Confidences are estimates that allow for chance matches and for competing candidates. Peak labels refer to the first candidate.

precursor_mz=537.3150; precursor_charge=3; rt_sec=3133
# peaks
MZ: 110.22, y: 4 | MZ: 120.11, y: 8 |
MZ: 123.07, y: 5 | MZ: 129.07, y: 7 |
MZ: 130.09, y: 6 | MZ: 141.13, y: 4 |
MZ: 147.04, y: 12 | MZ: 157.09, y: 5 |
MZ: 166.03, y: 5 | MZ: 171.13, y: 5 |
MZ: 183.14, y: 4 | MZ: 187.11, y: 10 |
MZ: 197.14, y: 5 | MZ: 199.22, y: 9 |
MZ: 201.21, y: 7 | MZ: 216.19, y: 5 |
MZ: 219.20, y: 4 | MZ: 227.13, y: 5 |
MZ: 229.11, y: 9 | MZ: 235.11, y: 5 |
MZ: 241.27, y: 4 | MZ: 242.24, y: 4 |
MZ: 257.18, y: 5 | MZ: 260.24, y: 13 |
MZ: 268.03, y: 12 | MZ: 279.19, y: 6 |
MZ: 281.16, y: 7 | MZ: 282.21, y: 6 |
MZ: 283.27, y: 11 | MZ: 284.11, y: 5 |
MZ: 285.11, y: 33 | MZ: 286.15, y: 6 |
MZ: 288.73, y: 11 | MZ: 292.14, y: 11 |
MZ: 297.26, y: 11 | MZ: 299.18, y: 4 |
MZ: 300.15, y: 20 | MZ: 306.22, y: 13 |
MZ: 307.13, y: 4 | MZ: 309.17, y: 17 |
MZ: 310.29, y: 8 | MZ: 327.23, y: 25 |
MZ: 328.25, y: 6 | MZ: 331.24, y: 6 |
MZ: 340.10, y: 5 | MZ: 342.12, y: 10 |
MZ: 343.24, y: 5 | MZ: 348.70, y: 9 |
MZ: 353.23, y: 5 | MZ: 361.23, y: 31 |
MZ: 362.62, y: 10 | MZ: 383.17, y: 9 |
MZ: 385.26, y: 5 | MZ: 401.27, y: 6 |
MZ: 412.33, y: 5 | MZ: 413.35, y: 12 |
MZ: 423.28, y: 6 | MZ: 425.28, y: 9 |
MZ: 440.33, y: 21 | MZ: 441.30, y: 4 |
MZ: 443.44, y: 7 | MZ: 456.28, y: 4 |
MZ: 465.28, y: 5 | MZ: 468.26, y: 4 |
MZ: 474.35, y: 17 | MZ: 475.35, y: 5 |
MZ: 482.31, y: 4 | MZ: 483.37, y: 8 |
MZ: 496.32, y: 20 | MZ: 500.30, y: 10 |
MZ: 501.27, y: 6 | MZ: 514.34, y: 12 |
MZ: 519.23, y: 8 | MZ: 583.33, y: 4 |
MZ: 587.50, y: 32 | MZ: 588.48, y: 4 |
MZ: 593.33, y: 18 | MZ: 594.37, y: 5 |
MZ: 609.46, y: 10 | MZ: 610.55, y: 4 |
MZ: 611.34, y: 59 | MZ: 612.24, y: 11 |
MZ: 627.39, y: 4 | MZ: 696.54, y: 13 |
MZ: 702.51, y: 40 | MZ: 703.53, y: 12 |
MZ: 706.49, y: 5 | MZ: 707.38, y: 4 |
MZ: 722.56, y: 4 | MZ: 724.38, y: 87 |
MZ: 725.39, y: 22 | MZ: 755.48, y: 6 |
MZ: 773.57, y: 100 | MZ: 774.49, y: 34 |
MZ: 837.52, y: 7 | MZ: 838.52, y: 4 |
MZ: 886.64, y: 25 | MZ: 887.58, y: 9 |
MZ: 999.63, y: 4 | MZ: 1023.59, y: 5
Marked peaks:
m/z 147.04: y1
m/z 260.24: y2
m/z 361.23: y3
m/z 474.35: y4
m/z 587.50: y5
m/z 702.51: y6
m/z 773.57: y7
m/z 886.64: y8
m/z 999.63: y9
m/z 500.30: y9++
m/z 285.11: b2
m/z 483.37: b4
m/z 611.34: b5
m/z 306.22: b5++
m/z 724.38: b6
m/z 837.52: b7
m/z 1023.59: b9
m/z 465.28: b4-H2O
m/z 593.33: b5-H2O
m/z 257.18: a2
m/z 110.22: imm(H)
m/z 120.11: imm(F)
m/z 475.35: y4 13C
m/z 588.48: y5 13C
m/z 612.24: b5 13C
m/z 703.53: y6 13C
m/z 725.39: b6 13C
m/z 774.49: y7 13C
m/z 838.52: b7 13C
m/z 887.58: y8 13C
First choice: FHPTQLLADLLTIK (confidence 0.80); or FHPTQLIADLLTIK (confidence 0.20)
Leucine and isoleucine cannot be told apart here.

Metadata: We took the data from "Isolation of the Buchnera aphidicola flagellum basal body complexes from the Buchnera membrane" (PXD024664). The biological source of the sample is Buchnera aphidicola str. APS (Acyrthosiphon pisum). enzyme=trypsin. The instrument was Orbitrap Fusion. Fragment tolerance: 0.5 m/z.